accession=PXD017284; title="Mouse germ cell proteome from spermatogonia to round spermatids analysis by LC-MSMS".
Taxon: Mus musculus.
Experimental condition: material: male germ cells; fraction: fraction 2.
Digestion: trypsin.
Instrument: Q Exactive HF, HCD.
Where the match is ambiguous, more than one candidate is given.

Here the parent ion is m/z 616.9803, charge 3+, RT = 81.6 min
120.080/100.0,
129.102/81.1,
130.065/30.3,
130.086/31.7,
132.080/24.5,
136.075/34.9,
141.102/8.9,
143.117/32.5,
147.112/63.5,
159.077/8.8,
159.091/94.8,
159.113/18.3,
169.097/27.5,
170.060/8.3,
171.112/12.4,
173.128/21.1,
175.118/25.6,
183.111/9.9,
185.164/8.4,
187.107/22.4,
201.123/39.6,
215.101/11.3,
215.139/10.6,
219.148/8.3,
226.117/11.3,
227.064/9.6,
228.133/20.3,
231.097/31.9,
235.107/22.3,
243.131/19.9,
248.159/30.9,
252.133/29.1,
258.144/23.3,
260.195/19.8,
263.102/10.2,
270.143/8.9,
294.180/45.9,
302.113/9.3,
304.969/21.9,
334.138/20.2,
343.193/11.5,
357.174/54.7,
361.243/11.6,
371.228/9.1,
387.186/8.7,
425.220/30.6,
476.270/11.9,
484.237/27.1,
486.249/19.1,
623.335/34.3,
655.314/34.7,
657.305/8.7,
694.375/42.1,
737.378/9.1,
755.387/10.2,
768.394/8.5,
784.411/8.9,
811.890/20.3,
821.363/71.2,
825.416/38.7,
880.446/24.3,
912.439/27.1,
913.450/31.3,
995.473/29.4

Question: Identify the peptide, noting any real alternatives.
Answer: VSGLEPATVDWAFDLTK (prob. 99%)

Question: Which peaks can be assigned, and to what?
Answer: imm F 120.08, y1-H2O 129.10, y1-NH3 130.09, y1 147.11, imm W 159.09, a2 159.11, b2-H2O 169.10, b2 187.11, b3-H2O 226.12, y2 248.16, internal PAT-H2O 252.13, internal SGL 258.14, internal PAT 270.14, internal AFD 334.14, y3 361.24, internal SGLE 387.19, y4 476.27, internal PATVD 484.24, b5 486.25, y5 623.34, y6 694.38, b8-H2O 737.38, b8 755.39, y7 880.45, y8 995.47
Likely co-fragmented peptide: KVDFSEDLSGLTEMFK (3+), giving y2 294.18, b3 343.19, y3 425.22, y6 768.39, b7 821.36, y7 825.42, y8 912.44